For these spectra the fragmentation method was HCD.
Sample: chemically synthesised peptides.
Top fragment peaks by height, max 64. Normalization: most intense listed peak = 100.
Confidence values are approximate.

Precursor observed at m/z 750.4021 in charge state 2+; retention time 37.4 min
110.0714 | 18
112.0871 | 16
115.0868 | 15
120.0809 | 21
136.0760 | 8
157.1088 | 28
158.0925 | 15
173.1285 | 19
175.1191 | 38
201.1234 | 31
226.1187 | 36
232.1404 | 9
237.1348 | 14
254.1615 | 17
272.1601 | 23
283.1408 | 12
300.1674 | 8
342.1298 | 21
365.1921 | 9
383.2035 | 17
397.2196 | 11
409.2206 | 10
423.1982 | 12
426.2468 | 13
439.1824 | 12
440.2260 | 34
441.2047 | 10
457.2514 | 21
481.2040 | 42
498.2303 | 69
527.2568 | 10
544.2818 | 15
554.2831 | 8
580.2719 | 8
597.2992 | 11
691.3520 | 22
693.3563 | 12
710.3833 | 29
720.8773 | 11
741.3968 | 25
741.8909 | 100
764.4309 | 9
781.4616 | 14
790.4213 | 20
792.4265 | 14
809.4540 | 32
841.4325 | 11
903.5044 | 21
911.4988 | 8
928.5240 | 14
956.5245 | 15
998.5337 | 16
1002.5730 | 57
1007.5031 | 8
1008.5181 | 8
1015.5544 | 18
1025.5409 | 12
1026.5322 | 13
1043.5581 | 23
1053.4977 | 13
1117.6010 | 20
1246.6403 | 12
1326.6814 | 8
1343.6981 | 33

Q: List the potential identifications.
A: RPEDVLVFSPQGR, probability 99%

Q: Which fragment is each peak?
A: y1 175.1191; y2 232.1404; y4 457.2514; y5 544.2818; y6 691.3520; y7 790.4213; y8 903.5044; y9 1002.5730; y10 1117.6010; y11 1246.6403; y12 1343.6981; b2 254.1615; b3 383.2035; b4 498.2303; b5 597.2992; b6 710.3833; b7 809.4540; b8 956.5245; b9 1043.5581; y1-H2O 157.1088; y1-NH3 158.0925; y4-NH3 440.2260; y5-NH3 527.2568; b2-NH3 237.1348; b3-H2O 365.1921; b4-NH3 481.2040; b5-NH3 580.2719; b6-NH3 693.3563; b7-NH3 792.4265; b9-H2O 1025.5409; b9-NH3 1026.5322; a7 781.4616; a8 928.5240; a9 1015.5544; precursor-H2O++ 741.3968; precursor-NH3++ 741.8909; internal PQ 226.1187; internal PQG 283.1408; internal PED 342.1298; internal PEDVL 554.2831; imm R-NH3 112.0871; imm F 120.0809